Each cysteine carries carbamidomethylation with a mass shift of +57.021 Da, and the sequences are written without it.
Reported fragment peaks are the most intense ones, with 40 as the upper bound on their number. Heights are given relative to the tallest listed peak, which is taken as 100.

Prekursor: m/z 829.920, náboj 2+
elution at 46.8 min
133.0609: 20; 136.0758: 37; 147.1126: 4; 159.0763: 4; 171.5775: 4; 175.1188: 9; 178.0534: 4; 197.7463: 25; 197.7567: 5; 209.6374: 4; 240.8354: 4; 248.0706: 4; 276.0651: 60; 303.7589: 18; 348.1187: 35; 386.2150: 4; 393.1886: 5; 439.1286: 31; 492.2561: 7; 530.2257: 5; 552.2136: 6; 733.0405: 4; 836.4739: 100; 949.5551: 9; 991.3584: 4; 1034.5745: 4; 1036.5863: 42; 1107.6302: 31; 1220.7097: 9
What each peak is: 175.1188 y1 +R, 836.4739 y8, 949.5551 y9 +I, 1036.5863 y10 +S, 1107.6302 y11 +A, 1220.7097 y12 +L, 276.0651 b2 +DC, 439.1286 b3 +Y, 552.2136 b4 +L, 248.0706 a2, 159.0763 AS internal, 393.1886 PSHA internal, 492.2561 PSHAV internal, 136.0758 immonium Y
Best hit: DCYLASIPSHAVVAR
Confidence: 99%
Modifications: only the fixed ones
Chemical formula: C72H115N21O22S
Bonds covered: 7 of 14
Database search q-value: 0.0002
Precursor neutral mass: 1657.825 Da
Residues the ladder does not order: D1-C2, P8-A14

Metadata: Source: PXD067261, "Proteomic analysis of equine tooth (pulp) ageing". The sample originates from Equus caballus. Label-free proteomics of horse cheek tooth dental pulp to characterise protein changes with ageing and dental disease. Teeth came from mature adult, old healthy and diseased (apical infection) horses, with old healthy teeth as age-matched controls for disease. Sample conditions: material: dental pulp of cheek tooth; extract: guanidine hydrochloride extract. Proteins were cut into peptides with trypsin. Tandem mass spectra were obtained on Q Exactive HF.